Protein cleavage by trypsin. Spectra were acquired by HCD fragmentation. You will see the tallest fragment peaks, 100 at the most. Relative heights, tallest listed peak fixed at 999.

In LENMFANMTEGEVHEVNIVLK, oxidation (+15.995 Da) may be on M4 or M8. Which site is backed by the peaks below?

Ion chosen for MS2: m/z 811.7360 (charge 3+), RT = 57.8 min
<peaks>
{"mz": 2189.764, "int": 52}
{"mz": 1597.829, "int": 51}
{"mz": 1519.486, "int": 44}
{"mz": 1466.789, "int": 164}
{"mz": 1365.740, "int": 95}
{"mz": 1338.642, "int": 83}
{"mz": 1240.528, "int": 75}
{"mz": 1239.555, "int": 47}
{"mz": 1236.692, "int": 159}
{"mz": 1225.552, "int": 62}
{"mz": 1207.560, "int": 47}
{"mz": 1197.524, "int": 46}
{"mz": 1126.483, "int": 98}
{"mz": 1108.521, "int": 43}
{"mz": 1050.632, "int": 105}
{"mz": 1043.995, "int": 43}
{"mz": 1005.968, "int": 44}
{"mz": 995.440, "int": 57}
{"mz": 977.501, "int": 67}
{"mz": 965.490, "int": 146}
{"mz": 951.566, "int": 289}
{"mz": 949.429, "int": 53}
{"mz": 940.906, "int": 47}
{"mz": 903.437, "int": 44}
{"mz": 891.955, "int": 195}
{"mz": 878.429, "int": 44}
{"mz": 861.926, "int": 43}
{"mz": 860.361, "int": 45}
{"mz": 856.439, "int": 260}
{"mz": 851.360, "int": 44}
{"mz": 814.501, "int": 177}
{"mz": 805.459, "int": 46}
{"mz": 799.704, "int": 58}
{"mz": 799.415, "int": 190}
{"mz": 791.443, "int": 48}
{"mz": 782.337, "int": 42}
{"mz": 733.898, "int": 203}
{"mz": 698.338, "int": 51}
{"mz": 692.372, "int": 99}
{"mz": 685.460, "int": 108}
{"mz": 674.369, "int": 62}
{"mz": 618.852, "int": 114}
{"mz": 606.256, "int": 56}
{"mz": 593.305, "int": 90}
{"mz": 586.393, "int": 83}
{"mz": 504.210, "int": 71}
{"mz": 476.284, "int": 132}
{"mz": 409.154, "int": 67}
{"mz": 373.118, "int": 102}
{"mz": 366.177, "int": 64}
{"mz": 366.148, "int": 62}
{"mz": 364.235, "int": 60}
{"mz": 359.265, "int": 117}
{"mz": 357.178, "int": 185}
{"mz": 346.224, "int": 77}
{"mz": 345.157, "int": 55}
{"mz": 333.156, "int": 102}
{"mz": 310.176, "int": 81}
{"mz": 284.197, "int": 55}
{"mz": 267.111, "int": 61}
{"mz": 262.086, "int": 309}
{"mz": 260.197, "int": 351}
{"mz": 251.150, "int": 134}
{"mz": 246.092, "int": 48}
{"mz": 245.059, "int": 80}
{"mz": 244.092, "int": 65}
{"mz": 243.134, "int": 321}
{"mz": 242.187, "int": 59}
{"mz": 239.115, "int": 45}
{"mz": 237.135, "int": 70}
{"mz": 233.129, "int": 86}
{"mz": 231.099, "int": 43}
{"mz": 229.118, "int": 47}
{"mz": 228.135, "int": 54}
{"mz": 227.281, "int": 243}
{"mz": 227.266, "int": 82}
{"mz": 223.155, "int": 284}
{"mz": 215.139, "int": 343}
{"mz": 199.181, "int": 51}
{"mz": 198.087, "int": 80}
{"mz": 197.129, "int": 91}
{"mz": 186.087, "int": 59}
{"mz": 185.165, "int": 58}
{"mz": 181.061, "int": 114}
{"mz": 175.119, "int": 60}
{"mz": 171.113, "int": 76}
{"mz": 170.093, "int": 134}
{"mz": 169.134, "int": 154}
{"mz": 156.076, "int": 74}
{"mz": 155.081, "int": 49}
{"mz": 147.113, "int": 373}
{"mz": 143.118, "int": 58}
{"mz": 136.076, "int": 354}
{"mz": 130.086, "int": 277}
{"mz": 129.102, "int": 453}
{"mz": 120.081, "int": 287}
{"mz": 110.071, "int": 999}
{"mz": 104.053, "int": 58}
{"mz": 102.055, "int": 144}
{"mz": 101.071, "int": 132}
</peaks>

M4, not M8, is consistent with y(14)++ at 799.415, y(15)++ at 856.439 and y(16)++ at 891.955. Answer: M4 (LENM[Oxidation]FANMTEGEVHEVNIVLK).

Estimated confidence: 99%
Fragment annotation: 147.11 (y(1)+); 260.20 (y(2)+); 359.27 (y(3)+); 586.39 (y(5)+); 685.46 (y(6)+); 814.50 (y(7)+); 951.57 (y(8)+); 476.28 (y(8)++); 1050.63 (y(9)+); 1236.69 (y(11)+); 618.85 (y(11)++); 1365.74 (y(12)+); 1466.79 (y(13)+); 733.90 (y(13)++); 1597.83 (y(14)+); 799.42 (y(14)++); 856.44 (y(15)++); 891.96 (y(16)++); 965.49 (y(17)++); 243.13 (b(2)+); 357.18 (b(3)+); 504.21 (b(4)+); 129.10 (y(1)-H2O+); 130.09 (y(1)-NH3+); 242.19 (y(2)-H2O+); 674.37 (y(12)-H2O++); 215.14 (a(2)+); 186.09 (AN internal); 228.14 (NI internal); 229.12 (EV internal); 231.10 (TE internal); 237.14 (VH internal); 239.12 (HE-CO internal); 244.09 (EN internal); 246.09 (NM internal); 262.09 (NM[Oxidation] internal); 267.11 (HE internal); 333.16 (FAN internal); 366.15 (M[Oxidation]FA internal); 366.18 (EVH internal); 409.15 (NM[Oxidation]F internal); 102.06 (Imm-E); 104.05 (Imm-M); 110.07 (Imm-H); 120.08 (Imm-F)